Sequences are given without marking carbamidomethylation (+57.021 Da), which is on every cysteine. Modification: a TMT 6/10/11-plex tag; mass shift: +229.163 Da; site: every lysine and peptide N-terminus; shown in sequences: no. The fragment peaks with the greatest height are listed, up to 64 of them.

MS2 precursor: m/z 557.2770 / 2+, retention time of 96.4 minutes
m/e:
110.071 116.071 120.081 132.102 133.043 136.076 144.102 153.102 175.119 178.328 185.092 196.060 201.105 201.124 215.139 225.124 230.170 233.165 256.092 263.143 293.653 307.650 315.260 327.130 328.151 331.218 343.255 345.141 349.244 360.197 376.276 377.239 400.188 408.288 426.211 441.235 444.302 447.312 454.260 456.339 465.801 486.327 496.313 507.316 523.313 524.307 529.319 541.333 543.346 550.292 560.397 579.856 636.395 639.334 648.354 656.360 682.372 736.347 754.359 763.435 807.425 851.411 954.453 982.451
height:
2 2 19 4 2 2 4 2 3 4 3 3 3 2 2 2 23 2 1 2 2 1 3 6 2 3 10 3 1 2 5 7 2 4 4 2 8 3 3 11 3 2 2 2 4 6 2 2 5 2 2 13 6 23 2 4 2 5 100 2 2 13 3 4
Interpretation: FFDDPML
Est. probability: 98%
Not ruled out: none in contention
Monoisotopic mass: 1112.5415 Da; Precursor error: -1.9 ppm; Bond coverage: 6 of 6; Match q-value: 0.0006; Protein match: 116 kDa U5 small nuclear ribonucleoprotein component (EFTUD2, Q15029); Neutral mass: 1112.539 Da; Residues whose order the peaks leave open: none
Labelled peaks: 120.081 = Imm-F, 132.102 = y1, 230.170 = cleaved tag, 263.143 = y2, 349.244 = a1, 360.197 = y3, 377.239 = b1, 496.313 = a2, 524.307 = b2, 639.334 = b3, 736.347 = b4-H2O, 754.359 = b4, 851.411 = b5, 954.453 = a6, 982.451 = b6

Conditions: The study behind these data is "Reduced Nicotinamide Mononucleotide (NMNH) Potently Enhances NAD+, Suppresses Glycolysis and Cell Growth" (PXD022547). Species: Homo sapiens. Recorded for this sample: material: cultured cells. The peptides result from digestion with trypsin. Fragmentation was carried out by HCD, with Orbitrap Fusion Lumos as the instrument.